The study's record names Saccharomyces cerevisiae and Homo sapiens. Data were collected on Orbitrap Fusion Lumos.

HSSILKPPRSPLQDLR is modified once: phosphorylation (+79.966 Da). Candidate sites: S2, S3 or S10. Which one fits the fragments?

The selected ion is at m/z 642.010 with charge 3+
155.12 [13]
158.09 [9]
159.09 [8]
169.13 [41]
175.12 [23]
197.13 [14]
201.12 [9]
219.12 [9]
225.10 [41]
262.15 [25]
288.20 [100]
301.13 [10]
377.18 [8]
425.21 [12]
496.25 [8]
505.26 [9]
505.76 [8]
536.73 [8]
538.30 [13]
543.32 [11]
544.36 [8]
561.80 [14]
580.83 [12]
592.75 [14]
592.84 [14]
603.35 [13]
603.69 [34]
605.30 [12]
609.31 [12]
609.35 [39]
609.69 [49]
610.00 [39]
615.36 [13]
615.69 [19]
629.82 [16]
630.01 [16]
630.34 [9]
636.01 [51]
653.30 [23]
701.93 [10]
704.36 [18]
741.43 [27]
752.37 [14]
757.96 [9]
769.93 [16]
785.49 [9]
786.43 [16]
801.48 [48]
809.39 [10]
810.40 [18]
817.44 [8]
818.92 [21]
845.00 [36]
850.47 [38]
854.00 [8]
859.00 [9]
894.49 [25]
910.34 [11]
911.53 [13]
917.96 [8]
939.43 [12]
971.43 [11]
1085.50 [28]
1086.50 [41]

For b4 at 425.21, b5 at 538.30 and y10²⁺ at 629.82, S10 gives a match and placement on S3 gives none. For b2 at 225.10, y10²⁺ at 629.82 and y14²⁺ at 850.47, S10 gives a match and placement on S2 gives none. The modification is on S10: HSSILKPPRS(+79.97)PLQDLR.

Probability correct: 99%
Ion assignments:
  158.09 y1-NH3
  175.12 y1
  201.12 int. SI
  225.10 b2
  288.20 y2
  425.21 b4
  538.30 b5
  543.32 b10-H3PO4²⁺
  580.83 y10-H3PO4²⁺
  609.35 prec-H3PO4³⁺
  609.69 prec-H3PO4³⁺+i
  629.82 y10²⁺
  636.01 prec-H2O³⁺
  741.43 y6
  757.96 y13-H3PO4²⁺
  769.93 b14-H3PO4²⁺
  801.48 y14-H3PO4²⁺
  810.40 b14-NH3²⁺
  818.92 b14²⁺
  845.00 y15-H3PO4²⁺
  850.47 y14²⁺